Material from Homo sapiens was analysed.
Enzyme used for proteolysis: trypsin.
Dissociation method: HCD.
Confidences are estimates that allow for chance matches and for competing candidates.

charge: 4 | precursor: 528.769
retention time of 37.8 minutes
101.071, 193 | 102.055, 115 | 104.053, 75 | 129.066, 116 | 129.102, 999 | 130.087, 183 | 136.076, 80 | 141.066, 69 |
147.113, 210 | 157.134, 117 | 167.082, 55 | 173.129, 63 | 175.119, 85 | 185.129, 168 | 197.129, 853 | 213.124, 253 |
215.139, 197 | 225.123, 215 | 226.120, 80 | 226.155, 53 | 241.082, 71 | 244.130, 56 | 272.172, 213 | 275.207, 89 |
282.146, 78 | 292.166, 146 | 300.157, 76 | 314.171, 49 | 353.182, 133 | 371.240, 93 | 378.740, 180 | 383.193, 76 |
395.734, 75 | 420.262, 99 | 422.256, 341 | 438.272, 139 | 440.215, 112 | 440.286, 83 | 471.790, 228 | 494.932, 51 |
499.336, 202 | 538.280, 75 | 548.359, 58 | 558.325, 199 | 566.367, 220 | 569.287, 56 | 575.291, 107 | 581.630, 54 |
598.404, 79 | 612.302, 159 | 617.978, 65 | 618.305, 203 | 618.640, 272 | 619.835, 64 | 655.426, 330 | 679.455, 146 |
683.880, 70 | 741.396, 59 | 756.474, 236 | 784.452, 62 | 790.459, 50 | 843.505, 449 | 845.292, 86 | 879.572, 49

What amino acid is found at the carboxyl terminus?
K, that is, lysine.

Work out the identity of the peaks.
[(129.102, "y1-H2O"), (566.367, "y4"), (225.123, "b2-H2O"), (147.113, "y1"), (215.139, "a2"), (101.071, "Q immonium"), (130.087, "y1-NH3"), (679.455, "y5"), (438.272, "y3"), (353.182, "b3-H2O"), (102.055, "a1"), (420.262, "y3-H2O"), (275.207, "y2"), (440.286, "y7²⁺"), (136.076, "Y immonium"), (538.280, "y13³⁺"), (104.053, "M immonium"), (683.880, "y11²⁺"), (619.835, "y10²⁺"), (741.396, "y12²⁺"), (548.359, "y4-H2O"), (879.572, "y7")]

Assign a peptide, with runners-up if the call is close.
ELQEMDKDDESLIKYKK
Match confidence: almost certain

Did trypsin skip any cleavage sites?
Uncut after K7, K14 and K16; total 3.